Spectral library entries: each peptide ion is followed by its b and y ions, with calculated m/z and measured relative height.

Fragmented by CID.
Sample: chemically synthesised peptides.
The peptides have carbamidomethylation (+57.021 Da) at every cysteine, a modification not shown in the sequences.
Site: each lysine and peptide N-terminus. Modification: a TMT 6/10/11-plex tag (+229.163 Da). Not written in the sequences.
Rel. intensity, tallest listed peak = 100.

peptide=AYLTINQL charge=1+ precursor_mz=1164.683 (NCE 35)
464.271[26] "b2+"
577.355[42] "b3+"
678.402[61] "b4+"
791.486[54] "b5+"
864.483[3] "y7+"
905.529[50] "b6+"
1033.588[100] "b7+"

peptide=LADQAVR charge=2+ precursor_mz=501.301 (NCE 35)
175.119[11] "y1+"
330.177[1] "y6++"
343.254[8] "b1+"
345.224[2] "y3+"
414.291[7] "b2+"
473.283[96] "y4+"
529.318[100] "b3+"
588.310[3] "y5+"
657.377[10] "b4+"
659.347[12] "y6+"
728.414[27] "b5+"
827.482[19] "b6+"

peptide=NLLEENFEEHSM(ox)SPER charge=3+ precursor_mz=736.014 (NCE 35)
401.214[25] "y3+"
430.190[25] "y7++"
457.297[25] "b2+"
488.246[38] "y4+"
494.711[12] "y8++"
570.381[50] "b3+"
632.767[25] "y10++"
635.282[25] "y5+"
689.788[50] "y11++"
699.424[75] "b4+"
722.314[100] "y6+"
742.865[25] "b10++"
754.310[12] "y12++"
786.381[38] "b11++"
818.831[12] "y13++"
828.466[75] "b5+"
859.373[75] "y7+"
903.414[25] "b13++"
942.509[75] "b6+"
988.415[38] "y8+"
1016.462[62] "b15++"
1089.578[25] "b7+"
1117.458[25] "y9+"
1218.620[38] "b8+"
1347.663[50] "b9+"

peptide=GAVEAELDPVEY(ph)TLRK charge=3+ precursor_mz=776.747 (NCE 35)
287.192[1] "b1+"
358.229[4] "b2+"
376.276[6] "y1+"
457.297[4] "b3+"
495.273[7] "y5++"
559.794[2] "y6++"
586.340[8] "b4+"
609.328[12] "y7++"
657.377[100] "b5+"
715.368[5] "y9++"
746.509[2] "y4+"
786.419[8] "b6+"
871.950[3] "y12++"
899.504[4] "b7+"
976.982[4] "b15++"
986.005[6] "y14++"
989.538[5] "y5+"
1014.531[66] "b8+"
1021.524[2] "y15++"
1118.581[1] "y6+"
1210.652[1] "b10+"
1314.702[3] "y8+"
1339.694[1] "b11+"

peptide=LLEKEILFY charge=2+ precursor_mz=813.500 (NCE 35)
329.150[1] "y2+"
343.254[4] "b1+"
456.338[3] "b2+"
471.823[3] "b4++"
536.344[39] "b5++"
585.381[6] "b3+"
592.886[57] "b6++"
649.428[100] "b7++"
722.963[58] "b8++"
1041.618[6] "y6+"
1071.681[3] "b5+"
1170.661[4] "y7+"
1184.766[4] "b6+"
1283.745[7] "y8+"
1297.849[2] "b7+"

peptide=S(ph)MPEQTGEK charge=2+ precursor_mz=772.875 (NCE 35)
376.276[18] "y1+"
396.227[1] "y5++"
397.169[13] "b1+"
505.318[4] "y2+"
509.274[3] "y7++"
528.209[2] "b2+"
562.340[14] "y3+"
574.795[1] "y8++"
625.262[2] "b3+"
663.387[15] "y4+"
754.304[100] "b4+"
791.446[9] "y5+"
882.363[6] "b5+"
920.489[2] "y6+"
1017.541[91] "y7+"
1148.582[31] "y8+"
1169.475[11] "b8+"

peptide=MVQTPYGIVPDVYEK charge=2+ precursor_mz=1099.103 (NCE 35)
361.211[13] "b1+"
376.276[10] "y1+"
460.279[18] "b2+"
505.318[7] "y2+"
588.338[35] "b3+"
668.382[14] "y3+"
689.385[47] "b4+"
754.914[1] "y11++"
767.450[45] "y4+"
882.477[3] "y5+"
949.501[10] "b6+"
979.530[100] "y6+"
1006.523[19] "b7+"
1078.598[30] "y7+"
1119.607[30] "b8+"
1191.682[7] "y8+"
1218.675[49] "b9+"
1248.704[16] "y9+"
1411.767[5] "y10+"
1430.755[18] "b11+"
1508.820[63] "y11+"
1529.823[5] "b12+"
1609.867[12] "y12+"
1692.887[3] "b13+"
1737.926[4] "y13+"
1821.929[5] "b14+"
1836.995[4] "y14+"

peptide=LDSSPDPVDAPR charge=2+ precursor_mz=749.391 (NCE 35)
272.172[1] "y2+"
343.254[21] "b1+"
458.281[13] "b2+"
545.313[2] "b3+"
632.345[7] "b4+"
654.357[100] "y6+"
844.425[100] "b6+"
866.437[3] "y8+"
1040.546[10] "b8+"
1155.528[26] "y11+"
1226.610[2] "b10+"

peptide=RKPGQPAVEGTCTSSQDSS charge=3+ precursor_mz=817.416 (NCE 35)
372.268[4] "b2++"
513.335[25] "b5++"
523.199[4] "y5+"
597.380[21] "b7++"
646.914[46] "b8++"
711.279[100] "y7+"
739.946[21] "b10++"
743.529[8] "b2+"
790.470[38] "b11++"
870.485[8] "b12++"
921.009[33] "b13++"
964.525[21] "b14++"
1008.041[42] "b15++"
1029.379[17] "y10+"
1032.989[4] "y18++"
1072.070[63] "b16++"
1129.584[54] "b17++"
1158.422[4] "y11+"

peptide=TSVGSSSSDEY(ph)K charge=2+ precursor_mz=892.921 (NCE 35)
331.218[10] "b1+"
376.276[12] "y1+"
418.250[15] "b2+"
517.318[22] "b3+"
574.340[16] "b4+"
619.305[16] "y2+"
634.766[2] "y9++"
661.372[14] "b5+"
727.816[2] "y11++"
748.348[28] "y3+"
835.436[100] "b7+"
863.375[13] "y4+"
922.468[7] "b8+"
950.407[16] "y5+"
1037.439[82] "y6+"
1124.471[14] "y7+"
1166.537[15] "b10+"
1211.503[9] "y8+"
1268.525[28] "y9+"
1367.593[9] "y10+"
1409.567[4] "b11+"
1454.625[9] "y11+"

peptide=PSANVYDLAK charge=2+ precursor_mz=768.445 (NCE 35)
376.276[30] "y1+"
414.255[10] "b2+"
447.313[13] "y2+"
485.292[10] "b3+"
560.397[96] "y3+"
561.821[8] "y8++"
599.335[23] "b4+"
675.424[19] "y4+"
698.403[23] "b5+"
838.487[27] "y5+"
861.467[15] "b6+"
937.556[8] "y6+"
976.494[100] "b7+"
1051.599[17] "y7+"
1089.578[11] "b8+"
1122.636[7] "y8+"
1160.615[14] "b9+"
1209.668[4] "y9+"

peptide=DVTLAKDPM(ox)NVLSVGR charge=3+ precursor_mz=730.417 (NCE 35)
543.850[4] "b6++"
601.363[100] "b7++"
658.397[2] "b4+"
829.963[2] "b11++"
891.472[2] "y8+"
988.524[21] "y9+"
1008.066[2] "b15++"